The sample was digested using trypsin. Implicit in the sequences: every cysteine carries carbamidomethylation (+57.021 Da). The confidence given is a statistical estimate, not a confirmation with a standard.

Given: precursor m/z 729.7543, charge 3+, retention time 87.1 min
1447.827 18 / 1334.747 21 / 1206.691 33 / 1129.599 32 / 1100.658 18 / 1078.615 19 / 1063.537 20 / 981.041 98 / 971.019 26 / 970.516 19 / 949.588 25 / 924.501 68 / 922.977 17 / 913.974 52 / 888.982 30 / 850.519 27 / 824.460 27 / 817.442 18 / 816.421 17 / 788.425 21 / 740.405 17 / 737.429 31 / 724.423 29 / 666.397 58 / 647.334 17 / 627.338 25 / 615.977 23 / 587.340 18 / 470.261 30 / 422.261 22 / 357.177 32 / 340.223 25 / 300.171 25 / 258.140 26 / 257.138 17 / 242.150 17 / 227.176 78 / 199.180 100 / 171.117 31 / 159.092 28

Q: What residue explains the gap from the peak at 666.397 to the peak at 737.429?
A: The residue matching the gap of 71.032 is alanine (A), residue mass 71.037.

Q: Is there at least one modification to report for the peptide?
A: The answer is no.

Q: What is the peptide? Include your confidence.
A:
* ILLAEEAIQQEVIAPFFKK | very high

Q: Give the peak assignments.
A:
199.180,a2
227.176,b2
242.150,int. IQ
357.177,int. QEV
470.261,int. QEVI
666.397,y5
724.423,y12²⁺
737.429,y6
824.460,y14²⁺
850.519,y7
888.982,y15²⁺
924.501,y16²⁺
949.588,y8
981.041,y17²⁺
1206.691,y10
1334.747,y11
1447.827,y12

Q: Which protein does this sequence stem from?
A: Splicing factor U2AF protein (TGME49_308920, A0A125YHH5), residues 436 to 454.

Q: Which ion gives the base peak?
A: m/z 199.180 is a2: the first 2 residues (IL), charge 1+, minus CO.

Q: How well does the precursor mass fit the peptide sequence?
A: Against the calculated m/z of 729.7523, the error is +2.7 ppm.